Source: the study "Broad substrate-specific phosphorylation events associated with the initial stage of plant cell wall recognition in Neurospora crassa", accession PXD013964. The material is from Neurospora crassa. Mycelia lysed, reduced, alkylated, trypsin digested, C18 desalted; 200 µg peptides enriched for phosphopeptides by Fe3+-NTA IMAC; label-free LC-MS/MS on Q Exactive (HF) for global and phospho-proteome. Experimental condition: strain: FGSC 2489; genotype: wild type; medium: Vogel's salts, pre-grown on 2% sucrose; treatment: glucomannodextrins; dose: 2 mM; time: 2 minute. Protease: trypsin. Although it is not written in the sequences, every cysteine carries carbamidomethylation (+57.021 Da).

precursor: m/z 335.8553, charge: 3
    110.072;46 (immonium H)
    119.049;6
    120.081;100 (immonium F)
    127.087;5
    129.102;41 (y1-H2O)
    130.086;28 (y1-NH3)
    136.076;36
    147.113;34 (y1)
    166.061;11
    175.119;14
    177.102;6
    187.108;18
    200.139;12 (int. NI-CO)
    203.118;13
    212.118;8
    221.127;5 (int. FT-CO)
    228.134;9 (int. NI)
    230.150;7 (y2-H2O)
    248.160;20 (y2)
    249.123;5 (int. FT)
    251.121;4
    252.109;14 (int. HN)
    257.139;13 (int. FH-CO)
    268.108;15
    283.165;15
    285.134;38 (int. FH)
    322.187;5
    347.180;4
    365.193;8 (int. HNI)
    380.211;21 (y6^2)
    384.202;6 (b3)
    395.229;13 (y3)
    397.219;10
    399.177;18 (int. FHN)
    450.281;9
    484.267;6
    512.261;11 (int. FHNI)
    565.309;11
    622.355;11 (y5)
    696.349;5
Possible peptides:
#1 VFHNIFTK 0.99
Molecular formula: C49H72N12O11; Share of listed intensity explained: 69%; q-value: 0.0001; Taxon: Neurospora crassa; Measured neutral mass: 1004.544 Da; Stretches of unproven order: V1-F2, N4-I5